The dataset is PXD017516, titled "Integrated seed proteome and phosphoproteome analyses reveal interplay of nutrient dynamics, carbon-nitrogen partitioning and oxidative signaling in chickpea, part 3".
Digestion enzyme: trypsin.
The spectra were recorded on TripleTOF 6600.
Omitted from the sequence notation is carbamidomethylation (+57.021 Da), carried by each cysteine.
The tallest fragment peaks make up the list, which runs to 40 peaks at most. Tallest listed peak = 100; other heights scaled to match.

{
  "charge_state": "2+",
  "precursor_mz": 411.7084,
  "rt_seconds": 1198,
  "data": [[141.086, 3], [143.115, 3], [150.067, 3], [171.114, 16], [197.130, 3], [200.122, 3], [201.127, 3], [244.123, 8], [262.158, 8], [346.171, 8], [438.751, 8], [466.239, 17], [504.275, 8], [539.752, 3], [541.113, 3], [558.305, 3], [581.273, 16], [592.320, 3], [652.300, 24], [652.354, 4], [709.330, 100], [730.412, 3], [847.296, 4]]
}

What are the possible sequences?
- IGADGFSR (99%)

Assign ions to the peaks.
143.115  a2+
171.114  b2+
262.158  y2+
466.239  y4+
581.273  y5+
652.300  y6+
709.330  y7+

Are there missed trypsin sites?
It has none.

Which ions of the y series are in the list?
y2, y4, y5, y6 and y7.

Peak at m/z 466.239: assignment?
At m/z 466.239: y4+, corresponding to the last 4 residues (GFSR), charge 1+.

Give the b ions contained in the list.
b2.